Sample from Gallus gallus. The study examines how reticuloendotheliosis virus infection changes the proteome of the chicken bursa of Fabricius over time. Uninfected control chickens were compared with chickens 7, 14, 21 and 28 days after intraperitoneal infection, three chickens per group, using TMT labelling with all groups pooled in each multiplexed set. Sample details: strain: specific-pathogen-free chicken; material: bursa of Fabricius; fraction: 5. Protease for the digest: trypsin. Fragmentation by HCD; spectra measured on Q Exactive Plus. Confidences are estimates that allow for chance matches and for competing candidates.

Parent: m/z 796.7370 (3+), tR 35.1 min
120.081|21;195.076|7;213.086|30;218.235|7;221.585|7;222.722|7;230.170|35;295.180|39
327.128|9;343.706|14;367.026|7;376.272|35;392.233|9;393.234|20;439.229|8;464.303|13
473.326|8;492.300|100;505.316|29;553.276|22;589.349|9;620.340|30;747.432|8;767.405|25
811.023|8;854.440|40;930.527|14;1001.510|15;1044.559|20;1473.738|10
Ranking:
1. [TMT6plex]-YVPPPFNPDMFSFDEK[TMT6plex]: 99%
Modifications: a TMT 6/10/11-plex tag on the N-terminus and a TMT 6/10/11-plex tag on K16; Chemical formula: C108[13C]8H164N20[15N]2O30S; Bonds covered: 11 of 15; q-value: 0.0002; Measured neutral mass: 2387.189 Da
Fragment matches:
120.081|21 "Imm-F";195.076|7 "?";213.086|30 "internal PD";218.235|7 "?";221.585|7 "?";222.722|7 "?";230.170|35 "tag ion";295.180|39 "?"
327.128|9 "internal NPD";343.706|14 "?";367.026|7 "?";376.272|35 "y1";392.233|9 "?";393.234|20 "b1";439.229|8 "internal PPPF";464.303|13 "a2"
473.326|8 "?";492.300|100 "b2";505.316|29 "y2";553.276|22 "internal PPPFN";589.349|9 "b3";620.340|30 "y3";747.432|8 "?";767.405|25 "y4"
811.023|8 "?";854.440|40 "y5";930.527|14 "b6";1001.510|15 "y6";1044.559|20 "b7";1473.738|10 "?"